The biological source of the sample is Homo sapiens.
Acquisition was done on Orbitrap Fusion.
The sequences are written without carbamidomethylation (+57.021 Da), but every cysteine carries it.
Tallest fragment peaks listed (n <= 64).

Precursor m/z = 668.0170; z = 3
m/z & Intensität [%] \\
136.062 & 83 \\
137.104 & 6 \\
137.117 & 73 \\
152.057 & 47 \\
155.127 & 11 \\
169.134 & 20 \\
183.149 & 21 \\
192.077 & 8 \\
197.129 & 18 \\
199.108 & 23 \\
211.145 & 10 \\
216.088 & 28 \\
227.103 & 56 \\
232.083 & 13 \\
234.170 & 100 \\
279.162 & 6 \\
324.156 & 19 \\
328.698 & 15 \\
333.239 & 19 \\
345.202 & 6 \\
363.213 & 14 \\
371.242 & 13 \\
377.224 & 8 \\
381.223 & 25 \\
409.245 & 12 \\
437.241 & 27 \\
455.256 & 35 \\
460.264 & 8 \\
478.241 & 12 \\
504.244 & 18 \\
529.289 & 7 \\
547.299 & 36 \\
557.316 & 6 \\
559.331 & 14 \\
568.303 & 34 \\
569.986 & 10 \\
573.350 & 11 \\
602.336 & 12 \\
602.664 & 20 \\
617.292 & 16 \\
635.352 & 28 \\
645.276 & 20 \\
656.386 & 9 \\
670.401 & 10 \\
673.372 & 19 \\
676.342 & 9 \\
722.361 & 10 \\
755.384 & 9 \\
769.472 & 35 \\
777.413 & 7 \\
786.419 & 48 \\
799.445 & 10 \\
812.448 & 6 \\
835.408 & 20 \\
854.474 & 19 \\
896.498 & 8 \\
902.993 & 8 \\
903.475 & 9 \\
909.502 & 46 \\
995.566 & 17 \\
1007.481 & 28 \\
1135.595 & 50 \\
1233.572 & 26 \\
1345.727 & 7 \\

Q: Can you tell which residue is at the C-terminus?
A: It is lysine (K).

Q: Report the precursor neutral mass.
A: With 1.00728 as the proton mass, (m/z − 1.00728) × 3 = 2001.029 Da.

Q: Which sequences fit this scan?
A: VPK[+8.0142]PEPIPEPK[+8.0142]EPS[+79.9663]PEK[+8.0142], high

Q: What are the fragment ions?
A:
  234.170 internal PK[+8.0142]
  137.117 y1-H2O
  227.103 internal PE
  1135.595 y10-H3PO4
  786.419 y14-H3PO4(2+)
  909.502 y8-H3PO4
  547.299 y5-H3PO4
  769.472 b7
  455.256 y8-H3PO4(2+)
  568.303 y10-H3PO4(2+)
  1007.481 y8
  437.241 internal PEPI
  1233.572 y10
  381.223 y3
  199.108 internal PE-CO
  183.149 internal PI-CO
  645.276 y5
  169.134 a2
  835.408 y14(2+)
  333.239 b3
  324.156 internal PEP
  673.372 y12-H3PO4(2+)
  854.474 y15-H3PO4(2+)
  504.244 y8(2+)
  197.129 b2
  995.566 b9
  617.292 y10(2+)
  328.698 b6(2+)
  363.213 y3-H2O
  559.331 b5
  155.127 y1
  722.361 y12(2+)
  670.401 internal PK[+8.0142]PEPI
  211.145 internal PI
  676.342 y6-H3PO4
  656.386 b6
  902.993 y16-H3PO4(2+)
  460.264 internal PK[+8.0142]PE
  1345.727 y12-H3PO4
  812.448 y7-H3PO4
  557.316 internal PK[+8.0142]PEP